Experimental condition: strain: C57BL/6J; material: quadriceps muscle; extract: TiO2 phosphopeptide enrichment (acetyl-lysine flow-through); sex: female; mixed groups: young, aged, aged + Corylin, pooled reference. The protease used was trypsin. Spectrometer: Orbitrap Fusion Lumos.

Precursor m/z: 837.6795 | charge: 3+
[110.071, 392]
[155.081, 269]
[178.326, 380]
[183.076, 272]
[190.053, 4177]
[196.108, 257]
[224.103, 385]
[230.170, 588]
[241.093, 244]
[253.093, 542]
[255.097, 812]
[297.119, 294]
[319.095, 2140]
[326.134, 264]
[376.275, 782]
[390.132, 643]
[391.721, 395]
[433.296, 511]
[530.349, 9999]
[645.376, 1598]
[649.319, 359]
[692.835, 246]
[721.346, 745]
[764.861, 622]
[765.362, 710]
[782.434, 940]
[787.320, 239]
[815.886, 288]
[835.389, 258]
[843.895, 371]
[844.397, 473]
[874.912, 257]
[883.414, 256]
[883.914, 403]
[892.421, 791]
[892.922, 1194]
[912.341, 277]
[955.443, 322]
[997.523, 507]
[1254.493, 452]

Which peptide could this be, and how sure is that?
(+42.01)-M(+15.99)EANGS(+79.97)PGTSGSANDSQHDPGK(+229.16) (98%)

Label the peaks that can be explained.
imm. H = 110.071 | int PG = 155.081 | b1 = 190.053 | intact tag = 230.170 | int HD = 253.093 | b2-CH4SO = 255.097 | b2 = 319.095 | b3-CH4SO = 326.134 | y1 = 376.275 | b3 = 390.132 | y5++ = 391.721 | y2 = 433.296 | y3 = 530.349 | y4 = 645.376 | y10++ = 649.319 | y11++ = 692.835 | y12++ = 721.346 | y13++ = 764.861 | y13++ isotope = 765.362 | y5 = 782.434 | y15-NH3++ = 835.389 | y15++ = 843.895 | y15++ isotope = 844.397 | y16-H2O++ = 883.414 | y16-NH3++ = 883.914 | y16++ = 892.421 | y16++ isotope = 892.922 | y18-H3PO4++ = 955.443 | y7 = 997.523

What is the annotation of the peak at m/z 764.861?
For m/z 764.861, the assignment is y13++: the last 13 residues (SGSANDSQHDPGK), charge 2+.

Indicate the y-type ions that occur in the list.
y1, y2, y3, y4, y5, y7, y10, y11, y12, y13, y15 and y16.